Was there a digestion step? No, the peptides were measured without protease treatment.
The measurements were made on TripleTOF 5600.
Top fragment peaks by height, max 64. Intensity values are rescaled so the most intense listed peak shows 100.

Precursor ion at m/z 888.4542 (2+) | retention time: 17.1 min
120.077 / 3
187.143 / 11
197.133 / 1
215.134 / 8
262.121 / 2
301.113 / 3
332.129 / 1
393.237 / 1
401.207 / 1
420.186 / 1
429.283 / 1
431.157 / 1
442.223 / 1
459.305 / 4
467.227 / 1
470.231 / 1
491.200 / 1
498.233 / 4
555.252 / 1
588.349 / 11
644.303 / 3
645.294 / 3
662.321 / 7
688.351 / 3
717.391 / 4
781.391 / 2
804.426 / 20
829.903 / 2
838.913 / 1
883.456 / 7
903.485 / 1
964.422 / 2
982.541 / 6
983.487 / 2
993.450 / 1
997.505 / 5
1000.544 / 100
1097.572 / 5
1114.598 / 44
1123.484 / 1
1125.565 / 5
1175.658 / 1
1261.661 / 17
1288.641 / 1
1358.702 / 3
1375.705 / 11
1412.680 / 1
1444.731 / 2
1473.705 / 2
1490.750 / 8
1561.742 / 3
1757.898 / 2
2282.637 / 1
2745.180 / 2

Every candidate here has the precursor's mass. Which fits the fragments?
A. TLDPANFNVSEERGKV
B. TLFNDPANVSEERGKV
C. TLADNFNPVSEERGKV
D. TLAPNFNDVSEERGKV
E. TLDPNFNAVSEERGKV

C

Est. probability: 0.99
Labelled peaks:
ion	m/z
y_4	459.31
y_5	588.35
y_6	717.39
y_7	804.43
y_8	903.49
y_9	1000.54
y_10	1114.60
y_11	1261.66
y_12	1375.71
y_12++	688.35
y_13	1490.75
y_14	1561.74
y_14++	781.39
b_2	215.13
b_4	401.21
b_6	662.32
b_13	1473.71
b_15++	829.90
y_9-H2O	982.54
y_10-NH3	1097.57
y_12-NH3	1358.70
b_2-H2O	197.13
b_5-NH3	498.23
b_6-H2O	644.30
b_6-NH3	645.29
a_2	187.14
internal NF	262.12
internal ADN	301.11